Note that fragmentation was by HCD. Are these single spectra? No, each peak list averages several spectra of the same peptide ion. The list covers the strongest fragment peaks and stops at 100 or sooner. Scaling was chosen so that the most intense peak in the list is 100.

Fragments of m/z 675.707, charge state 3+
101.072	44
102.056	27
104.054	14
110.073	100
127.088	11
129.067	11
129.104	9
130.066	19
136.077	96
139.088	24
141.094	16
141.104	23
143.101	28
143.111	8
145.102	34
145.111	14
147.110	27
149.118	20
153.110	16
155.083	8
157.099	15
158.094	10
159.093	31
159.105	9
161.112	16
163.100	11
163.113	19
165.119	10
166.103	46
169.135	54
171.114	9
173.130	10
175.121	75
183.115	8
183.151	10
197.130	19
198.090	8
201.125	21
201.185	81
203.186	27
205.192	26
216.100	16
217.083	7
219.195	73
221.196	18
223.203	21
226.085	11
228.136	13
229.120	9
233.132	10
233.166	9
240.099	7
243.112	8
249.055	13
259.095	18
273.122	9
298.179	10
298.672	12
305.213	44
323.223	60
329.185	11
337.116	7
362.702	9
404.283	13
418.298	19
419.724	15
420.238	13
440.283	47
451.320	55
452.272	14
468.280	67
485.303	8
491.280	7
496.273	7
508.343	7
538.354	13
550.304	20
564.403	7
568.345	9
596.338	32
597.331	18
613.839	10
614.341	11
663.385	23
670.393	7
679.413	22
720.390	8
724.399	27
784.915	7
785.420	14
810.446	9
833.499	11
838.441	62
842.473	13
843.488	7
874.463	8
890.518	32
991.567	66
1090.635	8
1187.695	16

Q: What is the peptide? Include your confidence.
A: (itraq8)-YQQNPVTGGLIFIDR
Certainty: 99%

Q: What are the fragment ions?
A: {"immonium Q": 101.072, "immonium Y": 136.077, "y(1)-NH3": 158.094, "y(1)": 175.121, "int TGG-H2O": 198.090, "int TGG": 216.100, "int GGL": 228.136, "y(2)-NH3": 273.122, "int PVT": 298.179, "whole tag": 305.213, "int TGGL": 329.185, "a(1)": 440.283, "b(1)": 468.280, "y(4)": 550.304, "a(2)": 568.345, "b(2)": 596.338, "y(5)": 663.385, "b(3)": 724.399, "a(4)": 810.446, "y(7)": 833.499, "b(4)": 838.441, "y(8)": 890.518, "y(9)": 991.567, "y(10)": 1090.635, "y(11)": 1187.695}

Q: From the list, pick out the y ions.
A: y1, y4, y5, y7, y8, y9, y10 and y11.